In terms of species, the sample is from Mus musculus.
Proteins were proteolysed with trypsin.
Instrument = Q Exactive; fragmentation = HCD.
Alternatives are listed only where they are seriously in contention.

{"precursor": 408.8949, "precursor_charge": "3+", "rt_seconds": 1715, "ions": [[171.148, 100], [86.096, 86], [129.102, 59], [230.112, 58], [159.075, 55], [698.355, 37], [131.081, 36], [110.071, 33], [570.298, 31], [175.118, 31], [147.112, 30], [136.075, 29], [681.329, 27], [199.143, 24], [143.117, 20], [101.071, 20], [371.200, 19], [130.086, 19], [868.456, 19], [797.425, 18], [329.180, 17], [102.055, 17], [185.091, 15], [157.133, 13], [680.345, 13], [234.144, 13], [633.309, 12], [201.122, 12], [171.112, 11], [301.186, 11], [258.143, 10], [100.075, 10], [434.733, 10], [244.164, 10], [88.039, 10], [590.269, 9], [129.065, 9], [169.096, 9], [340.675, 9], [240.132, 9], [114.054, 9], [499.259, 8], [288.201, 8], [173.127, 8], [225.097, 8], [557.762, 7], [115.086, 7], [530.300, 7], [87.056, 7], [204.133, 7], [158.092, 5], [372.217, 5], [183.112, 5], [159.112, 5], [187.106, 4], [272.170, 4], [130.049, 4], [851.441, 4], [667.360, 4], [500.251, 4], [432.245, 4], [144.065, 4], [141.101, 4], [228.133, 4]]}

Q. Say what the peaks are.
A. 101.07 (Imm-Q); 110.07 (Imm-H); 129.10 (y1-H2O); 130.09 (y1-NH3); 147.11 (y1); 171.15 (a2); 199.14 (b2); 230.11 (internal SAA); 234.14 (y2); 240.13 (internal VSA-H2O); 258.14 (internal VSA); 329.18 (internal VSAA); 340.68 (y6-H2O²⁺); 371.20 (y3); 434.73 (y8²⁺); 499.26 (y4); 570.30 (y5); 680.35 (y6-H2O); 681.33 (y6-NH3); 698.36 (y6); 797.43 (y7); 868.46 (y8)

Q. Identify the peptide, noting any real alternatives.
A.
1. VVSAAVQAQHSK [0.99]

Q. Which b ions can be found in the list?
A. b2.

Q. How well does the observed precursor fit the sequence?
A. The error is +0.5 ppm, given a calculated m/z of 408.8947.